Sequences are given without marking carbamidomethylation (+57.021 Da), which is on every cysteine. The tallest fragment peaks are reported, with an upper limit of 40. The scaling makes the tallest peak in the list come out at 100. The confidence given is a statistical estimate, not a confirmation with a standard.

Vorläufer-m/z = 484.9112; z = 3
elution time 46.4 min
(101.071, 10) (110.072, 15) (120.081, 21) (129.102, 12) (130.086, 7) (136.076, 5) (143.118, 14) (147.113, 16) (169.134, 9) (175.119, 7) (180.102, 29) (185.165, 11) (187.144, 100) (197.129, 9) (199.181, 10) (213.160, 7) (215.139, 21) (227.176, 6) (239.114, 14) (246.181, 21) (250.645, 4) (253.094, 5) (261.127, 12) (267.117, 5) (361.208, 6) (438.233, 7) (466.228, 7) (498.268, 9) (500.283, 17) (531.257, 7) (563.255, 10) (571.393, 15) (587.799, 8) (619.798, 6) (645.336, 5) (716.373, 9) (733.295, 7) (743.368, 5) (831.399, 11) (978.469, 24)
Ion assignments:
* 187.144 = a2
* 978.469 = y8
* 246.181 = y2
* 120.081 = imm F
* 215.139 = b2
* 147.113 = y1
* 110.072 = imm H
* 261.127 = internal LM[+15.9949]
* 129.102 = y1-H2O
* 831.399 = y7
* 199.181 = internal LL-CO
* 563.255 = y9++
* 197.129 = b2-H2O
* 716.373 = y6
* 498.268 = y4
* 587.799 = y10-CH4SO++
* 130.086 = y1-NH3
* 531.257 = y9-CH4SO++
* 361.208 = y3
* 619.798 = y10++
* 227.176 = internal LL
* 645.336 = y5
* 253.094 = internal HD
Proposed peptide: TLLM[+15.9949]FDAFHDVK
Assignment confidence: 99%
Theoretical neutral mass: 1451.7119 Da | Intensity explained: 67% | Backbone bonds with an ion: 10 of 11 | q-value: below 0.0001 | Organism: Cupriavidus necator | Measured neutral mass: 1451.712 Da

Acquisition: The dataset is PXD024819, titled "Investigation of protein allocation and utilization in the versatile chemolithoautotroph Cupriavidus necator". Sample from Cupriavidus necator H16. Recorded for this sample: strain: H16 (DSM 428); genome: GCA_000009285.2; material: whole cells; setting: chemostat steady state; medium: minimal medium, ammonium limitation (fructose carbon source); dilution rate: 0.20 per hour. For digestion, trypsin was used. The measurements used Q Exactive HF as the mass spectrometer and HCD for fragmentation.